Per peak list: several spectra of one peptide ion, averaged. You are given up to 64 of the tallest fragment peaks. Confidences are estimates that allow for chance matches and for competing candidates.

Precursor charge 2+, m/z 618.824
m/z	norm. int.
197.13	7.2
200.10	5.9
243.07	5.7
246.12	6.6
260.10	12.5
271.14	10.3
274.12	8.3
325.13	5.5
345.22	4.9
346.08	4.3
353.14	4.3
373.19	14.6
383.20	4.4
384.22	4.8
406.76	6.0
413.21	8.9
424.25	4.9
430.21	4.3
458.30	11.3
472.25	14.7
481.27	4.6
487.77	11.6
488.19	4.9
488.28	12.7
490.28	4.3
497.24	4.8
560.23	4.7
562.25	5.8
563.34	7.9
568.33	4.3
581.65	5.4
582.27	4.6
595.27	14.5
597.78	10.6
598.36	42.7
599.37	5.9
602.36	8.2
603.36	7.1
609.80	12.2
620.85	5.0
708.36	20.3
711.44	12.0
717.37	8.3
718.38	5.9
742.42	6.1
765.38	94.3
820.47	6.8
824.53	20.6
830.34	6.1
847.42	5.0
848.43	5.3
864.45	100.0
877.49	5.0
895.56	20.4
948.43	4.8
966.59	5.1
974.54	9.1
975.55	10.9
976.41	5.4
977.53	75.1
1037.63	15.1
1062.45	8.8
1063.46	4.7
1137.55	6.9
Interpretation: VC(cam)IVGLQEYR
Confidence: 0.99
Modifications: carbamidomethylation on C2; Formula: C54H89N15O16S; Intensity explained: 50%; Cleavages seen: 6 of 9
Fragment assignments: int(C(cam)I-CO) at 246.12; b2 at 260.10; int(C(cam)I) at 274.12; b3 at 373.19; y6++ at 383.20; int(C(cam)IVG) at 430.21; b4 at 472.25; y4 at 595.27; parent-H2O++ at 609.80; y5 at 708.36; y6 at 765.38; y7-NH3 at 847.42; y7-NH3 isotope at 848.43; y7 at 864.45; y8 at 977.53; y9 at 1137.55

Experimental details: The sample material stems from Zea mays. Peptide fragmentation: CID.